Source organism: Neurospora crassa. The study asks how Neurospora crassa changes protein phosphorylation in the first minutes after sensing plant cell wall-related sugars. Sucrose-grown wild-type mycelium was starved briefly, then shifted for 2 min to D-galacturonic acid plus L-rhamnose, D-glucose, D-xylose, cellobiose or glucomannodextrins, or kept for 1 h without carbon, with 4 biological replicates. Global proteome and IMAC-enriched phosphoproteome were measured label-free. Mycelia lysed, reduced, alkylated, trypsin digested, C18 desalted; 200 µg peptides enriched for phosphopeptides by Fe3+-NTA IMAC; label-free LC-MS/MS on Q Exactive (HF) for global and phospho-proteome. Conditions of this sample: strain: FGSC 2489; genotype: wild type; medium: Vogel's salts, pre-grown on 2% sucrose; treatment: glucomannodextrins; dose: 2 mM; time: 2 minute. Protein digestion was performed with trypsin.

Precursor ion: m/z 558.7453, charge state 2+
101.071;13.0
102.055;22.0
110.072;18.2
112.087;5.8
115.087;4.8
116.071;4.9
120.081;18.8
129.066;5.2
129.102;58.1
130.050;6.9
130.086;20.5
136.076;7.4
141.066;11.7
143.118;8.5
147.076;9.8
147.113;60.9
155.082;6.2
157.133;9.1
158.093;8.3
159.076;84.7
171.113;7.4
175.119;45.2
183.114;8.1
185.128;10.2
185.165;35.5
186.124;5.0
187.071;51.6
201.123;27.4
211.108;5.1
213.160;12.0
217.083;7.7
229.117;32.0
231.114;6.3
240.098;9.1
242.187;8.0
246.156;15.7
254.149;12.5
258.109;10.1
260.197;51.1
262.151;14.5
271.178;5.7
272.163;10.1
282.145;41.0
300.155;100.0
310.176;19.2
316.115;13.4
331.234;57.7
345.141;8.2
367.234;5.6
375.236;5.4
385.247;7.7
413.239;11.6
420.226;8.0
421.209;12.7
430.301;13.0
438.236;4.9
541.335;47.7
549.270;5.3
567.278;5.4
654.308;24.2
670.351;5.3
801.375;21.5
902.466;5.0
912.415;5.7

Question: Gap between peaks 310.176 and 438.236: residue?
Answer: The residue mass of glutamine (Q) is 128.059, which matches the gap of 128.060.

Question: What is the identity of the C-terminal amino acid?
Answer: Lysine [K].

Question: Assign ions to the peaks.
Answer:
ion	m/z
imm Q	101.071
imm E	102.055
imm F	120.081
y1-H2O	129.102
y1-NH3	130.086
imm Y	136.076
y1	147.113
a2	159.076
b2	187.071
y2	310.176
b3	316.115
SEQ internal	345.141
y3-H2O	420.226
y3-NH3	421.209
y3	438.236
y4-H2O	549.270
y4	567.278
y5	654.308
y6	801.375
y7-H2O	912.415

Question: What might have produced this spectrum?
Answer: DAEFSEQYK (0.99)

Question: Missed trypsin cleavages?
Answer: None.

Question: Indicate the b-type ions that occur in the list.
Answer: b2 and b3.

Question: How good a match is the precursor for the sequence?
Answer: The deviation from the calculated m/z of 558.7458 is -1.0 ppm.

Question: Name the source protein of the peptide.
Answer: ATP-dependent 6-phosphofructokinase (emp-3, Q7SI23), residues 425 to 433.